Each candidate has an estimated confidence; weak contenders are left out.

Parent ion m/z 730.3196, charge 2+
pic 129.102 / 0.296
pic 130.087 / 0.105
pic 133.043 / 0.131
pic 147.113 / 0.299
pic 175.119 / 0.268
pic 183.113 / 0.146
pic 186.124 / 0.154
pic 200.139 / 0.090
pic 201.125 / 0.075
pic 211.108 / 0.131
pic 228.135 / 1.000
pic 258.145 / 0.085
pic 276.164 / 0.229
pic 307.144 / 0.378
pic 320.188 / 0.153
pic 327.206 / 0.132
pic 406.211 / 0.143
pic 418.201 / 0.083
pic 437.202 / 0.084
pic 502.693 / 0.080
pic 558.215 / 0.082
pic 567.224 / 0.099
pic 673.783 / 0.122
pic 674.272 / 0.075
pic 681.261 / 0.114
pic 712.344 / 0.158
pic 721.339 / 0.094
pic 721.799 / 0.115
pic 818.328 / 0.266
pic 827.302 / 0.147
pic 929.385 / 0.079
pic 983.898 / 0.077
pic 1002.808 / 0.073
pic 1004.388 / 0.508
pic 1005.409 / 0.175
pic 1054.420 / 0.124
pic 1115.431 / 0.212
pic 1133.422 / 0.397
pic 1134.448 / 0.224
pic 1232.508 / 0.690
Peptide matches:
1. LNVEGEHC(cam)DVC(cam)K - very high, 99%
Chemical formula: C58H94N18O22S2; Monoisotopic mass: 1458.6231 Da; Explained intensity: 70%; Bond coverage: 9 of 11; Protein: Laminin subunit beta-1 (LAMB1, P07942); Protein's organism: Homo sapiens; Order taken from the database: G5-E6, C8-D9
Peak identities: 228.135 (b2), 1232.508 (y10), 1004.388 (y8), 1133.422 (y9), 307.144 (y2), 147.113 (y1), 129.102 (y1-H2O), 818.328 (y6), 1115.431 (y9-H2O), 406.211 (y3), 327.206 (b3), 211.108 (b2-NH3), 133.043 (C(cam) immonium), 1054.420 (b9), 673.783 (y11++), 721.799 (prec-NH3++), 681.261 (y5), 130.087 (y1-NH3), 567.224 (y9++), 200.139 (a2), 558.215 (y9-H2O++), 502.693 (y8++)

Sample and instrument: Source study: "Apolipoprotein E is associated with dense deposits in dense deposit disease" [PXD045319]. The origin of the sample is Homo sapiens. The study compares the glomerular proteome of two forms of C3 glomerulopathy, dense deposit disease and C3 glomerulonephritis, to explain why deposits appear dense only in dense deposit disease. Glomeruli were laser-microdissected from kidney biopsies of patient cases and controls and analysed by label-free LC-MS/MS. Conditions of this sample: material: laser-microdissected glomeruli (FFPE kidney biopsy). Protease for the digest: trypsin.